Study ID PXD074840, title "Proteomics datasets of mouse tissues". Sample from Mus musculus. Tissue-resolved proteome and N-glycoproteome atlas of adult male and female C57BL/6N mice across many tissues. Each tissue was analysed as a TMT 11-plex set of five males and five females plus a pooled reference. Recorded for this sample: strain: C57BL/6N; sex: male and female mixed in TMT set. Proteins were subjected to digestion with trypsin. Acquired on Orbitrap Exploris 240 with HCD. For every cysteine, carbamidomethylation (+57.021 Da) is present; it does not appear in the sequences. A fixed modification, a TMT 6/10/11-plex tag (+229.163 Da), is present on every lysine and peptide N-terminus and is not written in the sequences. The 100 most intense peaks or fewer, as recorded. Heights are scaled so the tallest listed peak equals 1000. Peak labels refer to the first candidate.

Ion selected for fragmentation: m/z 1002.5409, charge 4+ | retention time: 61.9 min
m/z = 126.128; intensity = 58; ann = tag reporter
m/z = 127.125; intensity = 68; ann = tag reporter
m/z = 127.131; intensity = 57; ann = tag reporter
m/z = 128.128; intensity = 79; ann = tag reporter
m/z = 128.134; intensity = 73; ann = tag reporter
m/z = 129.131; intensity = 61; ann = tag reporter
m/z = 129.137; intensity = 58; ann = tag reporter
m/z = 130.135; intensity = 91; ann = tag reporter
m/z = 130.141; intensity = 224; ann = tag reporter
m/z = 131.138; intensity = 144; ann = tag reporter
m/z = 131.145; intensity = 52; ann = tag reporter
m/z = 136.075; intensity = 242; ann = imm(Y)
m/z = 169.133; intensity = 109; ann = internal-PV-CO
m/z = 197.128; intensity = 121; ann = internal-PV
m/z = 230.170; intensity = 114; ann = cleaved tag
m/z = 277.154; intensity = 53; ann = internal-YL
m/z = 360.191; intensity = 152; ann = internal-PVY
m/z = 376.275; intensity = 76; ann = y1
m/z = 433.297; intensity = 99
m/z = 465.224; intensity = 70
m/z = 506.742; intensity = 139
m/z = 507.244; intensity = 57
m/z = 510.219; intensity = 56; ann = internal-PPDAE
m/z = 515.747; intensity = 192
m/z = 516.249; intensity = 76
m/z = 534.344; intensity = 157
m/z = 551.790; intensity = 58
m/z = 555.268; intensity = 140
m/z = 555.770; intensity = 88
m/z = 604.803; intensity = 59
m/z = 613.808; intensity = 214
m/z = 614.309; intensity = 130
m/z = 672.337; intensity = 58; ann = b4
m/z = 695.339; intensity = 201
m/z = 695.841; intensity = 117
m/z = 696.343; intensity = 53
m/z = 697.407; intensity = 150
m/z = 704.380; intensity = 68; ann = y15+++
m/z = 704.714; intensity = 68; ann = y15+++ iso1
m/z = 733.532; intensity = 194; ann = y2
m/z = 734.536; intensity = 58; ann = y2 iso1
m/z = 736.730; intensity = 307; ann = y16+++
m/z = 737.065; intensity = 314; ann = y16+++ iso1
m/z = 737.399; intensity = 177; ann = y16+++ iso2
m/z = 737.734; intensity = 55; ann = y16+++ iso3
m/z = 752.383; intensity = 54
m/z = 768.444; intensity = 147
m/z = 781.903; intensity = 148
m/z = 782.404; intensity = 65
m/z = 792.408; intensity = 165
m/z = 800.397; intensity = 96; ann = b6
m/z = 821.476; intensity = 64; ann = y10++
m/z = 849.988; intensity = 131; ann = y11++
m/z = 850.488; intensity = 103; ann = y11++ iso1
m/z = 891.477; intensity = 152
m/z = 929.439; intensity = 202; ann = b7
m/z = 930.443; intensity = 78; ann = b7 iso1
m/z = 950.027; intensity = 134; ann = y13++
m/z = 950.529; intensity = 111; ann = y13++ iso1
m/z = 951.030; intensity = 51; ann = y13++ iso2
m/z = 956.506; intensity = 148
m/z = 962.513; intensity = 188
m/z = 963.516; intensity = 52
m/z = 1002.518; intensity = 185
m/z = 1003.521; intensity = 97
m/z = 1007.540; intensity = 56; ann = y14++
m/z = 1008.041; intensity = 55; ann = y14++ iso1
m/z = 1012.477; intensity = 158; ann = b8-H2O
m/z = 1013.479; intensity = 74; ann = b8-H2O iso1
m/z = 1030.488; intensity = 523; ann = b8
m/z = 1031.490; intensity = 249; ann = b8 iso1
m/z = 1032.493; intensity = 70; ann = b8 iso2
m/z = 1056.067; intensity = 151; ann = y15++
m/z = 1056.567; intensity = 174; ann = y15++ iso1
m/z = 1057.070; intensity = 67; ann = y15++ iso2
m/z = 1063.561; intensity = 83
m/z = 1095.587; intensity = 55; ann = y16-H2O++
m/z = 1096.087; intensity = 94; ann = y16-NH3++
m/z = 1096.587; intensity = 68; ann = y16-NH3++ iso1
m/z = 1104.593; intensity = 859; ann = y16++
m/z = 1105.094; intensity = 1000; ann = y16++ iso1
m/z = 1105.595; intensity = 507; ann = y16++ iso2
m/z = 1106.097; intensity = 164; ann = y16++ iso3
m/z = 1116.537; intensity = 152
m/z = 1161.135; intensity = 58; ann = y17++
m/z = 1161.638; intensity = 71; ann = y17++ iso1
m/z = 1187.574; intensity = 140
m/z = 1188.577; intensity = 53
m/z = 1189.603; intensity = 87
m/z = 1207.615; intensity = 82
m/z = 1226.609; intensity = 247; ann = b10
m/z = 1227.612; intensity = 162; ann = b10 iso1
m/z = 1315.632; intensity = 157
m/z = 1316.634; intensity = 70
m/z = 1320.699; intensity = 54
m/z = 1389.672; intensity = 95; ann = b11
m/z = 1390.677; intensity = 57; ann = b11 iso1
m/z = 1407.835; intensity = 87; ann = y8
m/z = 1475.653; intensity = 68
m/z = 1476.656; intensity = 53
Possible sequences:
1. SPEEGAETPVYLALLPPDAEGPHGQFVQDKK | 99%
Mods: only the fixed ones | Chemical formula: C173[13C]12H287N40[15N]3O55 | Precursor error: +1.2 ppm | Explained intensity: 68% | Cleavages seen: 16 of 30 | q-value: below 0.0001 | From protein: Carbonyl reductase [NADPH] 1 (Cbr1, P48758) | Protein positions: 243-273 | Protein's organism: Mus musculus | Observed mass: 4006.134 Da | Residues whose order the peaks leave open: S1-E4, G5-A6, P9-V10, L12-L14, A19-E20, P22-H23, G24-D29